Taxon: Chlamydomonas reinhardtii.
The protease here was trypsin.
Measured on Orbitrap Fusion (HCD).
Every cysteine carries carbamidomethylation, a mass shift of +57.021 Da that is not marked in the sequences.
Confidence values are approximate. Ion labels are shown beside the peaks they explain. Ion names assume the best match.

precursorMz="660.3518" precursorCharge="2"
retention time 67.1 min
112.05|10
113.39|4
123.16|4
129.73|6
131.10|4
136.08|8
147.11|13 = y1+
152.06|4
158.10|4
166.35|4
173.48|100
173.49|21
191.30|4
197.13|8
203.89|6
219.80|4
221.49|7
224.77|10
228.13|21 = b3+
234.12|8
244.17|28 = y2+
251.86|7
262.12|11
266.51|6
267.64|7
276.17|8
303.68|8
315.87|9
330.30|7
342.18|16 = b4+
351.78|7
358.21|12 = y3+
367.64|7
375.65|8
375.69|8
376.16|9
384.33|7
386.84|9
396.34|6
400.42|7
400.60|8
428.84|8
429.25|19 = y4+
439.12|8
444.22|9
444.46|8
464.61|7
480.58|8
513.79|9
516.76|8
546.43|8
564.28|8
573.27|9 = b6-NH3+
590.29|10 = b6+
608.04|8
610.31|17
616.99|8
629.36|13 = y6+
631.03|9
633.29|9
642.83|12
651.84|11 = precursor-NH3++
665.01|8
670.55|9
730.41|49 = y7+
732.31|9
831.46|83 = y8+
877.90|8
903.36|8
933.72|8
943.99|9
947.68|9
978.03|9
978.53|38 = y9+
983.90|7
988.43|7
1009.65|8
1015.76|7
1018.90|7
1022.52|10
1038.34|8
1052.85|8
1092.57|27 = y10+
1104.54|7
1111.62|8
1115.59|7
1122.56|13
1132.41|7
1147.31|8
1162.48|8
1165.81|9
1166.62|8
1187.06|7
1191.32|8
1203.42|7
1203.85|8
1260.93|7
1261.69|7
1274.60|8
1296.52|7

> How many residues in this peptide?
Peptide length = 13 residues.

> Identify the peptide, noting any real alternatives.
GGINFTTTVANPK
Estimated probability: 0.99

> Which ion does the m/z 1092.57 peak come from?
It is y10+ at m/z 1092.57: the last 10 residues (NFTTTVANPK), charge 1+.

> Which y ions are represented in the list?
y1, y2, y3, y4, y6, y7, y8, y9 and y10.